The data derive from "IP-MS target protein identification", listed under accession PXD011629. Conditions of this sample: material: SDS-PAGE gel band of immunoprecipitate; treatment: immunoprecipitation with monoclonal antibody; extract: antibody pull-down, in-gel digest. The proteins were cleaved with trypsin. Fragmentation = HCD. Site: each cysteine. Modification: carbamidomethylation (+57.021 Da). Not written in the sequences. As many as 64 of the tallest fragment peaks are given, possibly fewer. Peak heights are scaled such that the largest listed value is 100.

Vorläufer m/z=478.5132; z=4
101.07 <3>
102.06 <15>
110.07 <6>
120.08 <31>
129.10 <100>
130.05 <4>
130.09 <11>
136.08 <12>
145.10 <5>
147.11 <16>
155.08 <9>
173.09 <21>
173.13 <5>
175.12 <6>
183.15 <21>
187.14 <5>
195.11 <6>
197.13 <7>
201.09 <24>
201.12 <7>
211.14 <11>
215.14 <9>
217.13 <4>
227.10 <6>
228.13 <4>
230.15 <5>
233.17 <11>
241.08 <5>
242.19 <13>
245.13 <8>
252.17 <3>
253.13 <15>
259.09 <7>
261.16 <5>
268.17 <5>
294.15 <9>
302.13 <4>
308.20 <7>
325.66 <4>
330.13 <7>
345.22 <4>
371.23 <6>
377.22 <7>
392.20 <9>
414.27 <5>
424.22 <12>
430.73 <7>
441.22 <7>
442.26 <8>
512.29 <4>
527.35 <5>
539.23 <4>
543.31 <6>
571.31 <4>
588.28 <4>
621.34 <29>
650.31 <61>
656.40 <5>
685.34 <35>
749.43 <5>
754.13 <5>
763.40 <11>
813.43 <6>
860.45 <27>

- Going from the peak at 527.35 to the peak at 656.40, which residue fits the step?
  The gap is 129.05, which matches glutamate (E), residue mass 129.04.

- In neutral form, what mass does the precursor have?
  Evaluating 4 × (m/z − 1.00728) gives 1910.024 Da.

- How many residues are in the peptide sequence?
  16 residues in total.

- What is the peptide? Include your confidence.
  IKLTAEAEELKPFFM[Oxidation]K - almost certain, 99%

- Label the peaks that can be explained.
  Imm-E 102.06; Imm-F 120.08; y1-H2O 129.10; y1-NH3 130.09; y1 147.11; y2-CH4SO 230.15; b2 242.19; y2 294.15; y3-CH4SO 377.22; y3 441.22; b5 527.35; y4 588.28; y5-CH4SO 621.34; b6 656.40; y5 685.34; y6-CH4SO 749.43; y6 813.43

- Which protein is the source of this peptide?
  Sterol O-acyltransferase 1 (SOAT1, P35610, Homo sapiens), residues 52 to 67.

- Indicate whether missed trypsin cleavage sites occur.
  1 found, after K2.